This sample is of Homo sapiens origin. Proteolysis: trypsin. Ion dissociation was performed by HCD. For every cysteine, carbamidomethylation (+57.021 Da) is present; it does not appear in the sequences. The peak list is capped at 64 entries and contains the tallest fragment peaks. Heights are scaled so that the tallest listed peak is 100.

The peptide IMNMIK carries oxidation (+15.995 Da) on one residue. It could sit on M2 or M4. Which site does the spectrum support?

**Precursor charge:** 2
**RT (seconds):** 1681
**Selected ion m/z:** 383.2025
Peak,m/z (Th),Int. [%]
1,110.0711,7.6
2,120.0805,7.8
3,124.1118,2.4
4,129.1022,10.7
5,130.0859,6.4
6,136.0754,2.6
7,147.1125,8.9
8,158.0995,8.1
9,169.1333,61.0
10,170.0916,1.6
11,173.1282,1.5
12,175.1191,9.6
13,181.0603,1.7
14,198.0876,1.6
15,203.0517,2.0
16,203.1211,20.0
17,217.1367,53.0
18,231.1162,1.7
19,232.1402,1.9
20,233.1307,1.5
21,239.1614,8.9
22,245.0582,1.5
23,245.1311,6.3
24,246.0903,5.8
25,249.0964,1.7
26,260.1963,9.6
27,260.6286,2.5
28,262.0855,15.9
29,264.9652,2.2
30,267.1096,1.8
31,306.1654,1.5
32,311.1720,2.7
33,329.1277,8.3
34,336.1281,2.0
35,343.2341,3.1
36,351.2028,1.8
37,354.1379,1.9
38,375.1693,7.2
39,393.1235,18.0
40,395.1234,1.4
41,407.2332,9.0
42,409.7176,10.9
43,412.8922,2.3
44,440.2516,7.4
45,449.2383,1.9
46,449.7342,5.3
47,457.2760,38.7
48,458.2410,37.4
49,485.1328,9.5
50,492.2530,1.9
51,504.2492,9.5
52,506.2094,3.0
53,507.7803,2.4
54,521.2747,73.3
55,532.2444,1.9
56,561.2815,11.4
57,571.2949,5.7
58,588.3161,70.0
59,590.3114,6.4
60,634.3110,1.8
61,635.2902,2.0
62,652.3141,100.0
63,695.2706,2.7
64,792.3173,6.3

site: M4 | peptide: IMNM(+15.99)IK. b2 at 245.1311, y3 at 407.2332 and y4 at 521.2747 can be matched with the modification on M4, but not with it on M2.

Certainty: secure
Fragment annotation:
m/z 652.31: y5
m/z 521.27: y4
m/z 588.32: y5-CH4SO
m/z 217.14: a2
m/z 457.28: y4-CH4SO
m/z 393.12: internal-MNM(+15.99)
m/z 129.10: y1-H2O
m/z 260.20: y2
m/z 504.25: y4-NH3
m/z 407.23: y3
m/z 147.11: y1
m/z 375.17: internal-NM(+15.99)I
m/z 130.09: y1-NH3
m/z 245.13: b2
m/z 343.23: y3-CH4SO
m/z 506.21: b4
m/z 635.29: y5-NH3
m/z 351.20: parent-CH4SO++